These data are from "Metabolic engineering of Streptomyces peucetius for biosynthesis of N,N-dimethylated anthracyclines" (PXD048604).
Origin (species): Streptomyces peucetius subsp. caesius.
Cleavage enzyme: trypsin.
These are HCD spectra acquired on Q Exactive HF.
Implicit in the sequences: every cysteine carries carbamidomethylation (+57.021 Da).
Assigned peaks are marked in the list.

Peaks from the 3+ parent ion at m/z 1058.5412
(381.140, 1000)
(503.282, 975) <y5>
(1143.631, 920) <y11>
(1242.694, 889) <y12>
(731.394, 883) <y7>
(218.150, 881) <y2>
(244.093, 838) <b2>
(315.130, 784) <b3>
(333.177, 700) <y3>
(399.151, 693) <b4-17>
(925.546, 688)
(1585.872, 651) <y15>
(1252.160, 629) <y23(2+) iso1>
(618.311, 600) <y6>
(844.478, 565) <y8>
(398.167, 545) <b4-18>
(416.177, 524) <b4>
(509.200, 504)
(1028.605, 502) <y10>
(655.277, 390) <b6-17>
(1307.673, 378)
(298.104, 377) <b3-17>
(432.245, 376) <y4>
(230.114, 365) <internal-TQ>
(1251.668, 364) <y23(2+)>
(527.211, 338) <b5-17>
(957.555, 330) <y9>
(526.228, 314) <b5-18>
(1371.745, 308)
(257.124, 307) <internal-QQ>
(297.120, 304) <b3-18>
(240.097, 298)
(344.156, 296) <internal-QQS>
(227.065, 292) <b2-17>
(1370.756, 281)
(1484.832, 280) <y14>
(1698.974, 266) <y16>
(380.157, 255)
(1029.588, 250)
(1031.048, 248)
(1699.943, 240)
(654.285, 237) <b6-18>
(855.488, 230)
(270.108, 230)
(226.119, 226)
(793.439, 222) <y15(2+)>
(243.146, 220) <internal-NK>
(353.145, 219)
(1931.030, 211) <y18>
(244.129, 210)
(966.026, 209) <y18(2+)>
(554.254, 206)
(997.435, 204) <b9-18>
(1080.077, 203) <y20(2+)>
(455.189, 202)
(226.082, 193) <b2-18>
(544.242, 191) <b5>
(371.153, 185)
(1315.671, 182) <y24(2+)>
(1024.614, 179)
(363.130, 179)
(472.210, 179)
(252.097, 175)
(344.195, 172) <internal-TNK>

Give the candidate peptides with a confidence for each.
QDATQQSQQVETMITNKVDALILDAVDAK
Match confidence: near certain, 99%

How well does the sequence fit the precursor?
Theoretical m/z = 1058.5380, thus error = +3.0 ppm.

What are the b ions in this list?
b2, b3, b4 and b5.

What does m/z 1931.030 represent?
The annotation at m/z 1931.030 is y18, which stands for the last 18 residues (TMITNKVDALILDAVDAK), charge 1+.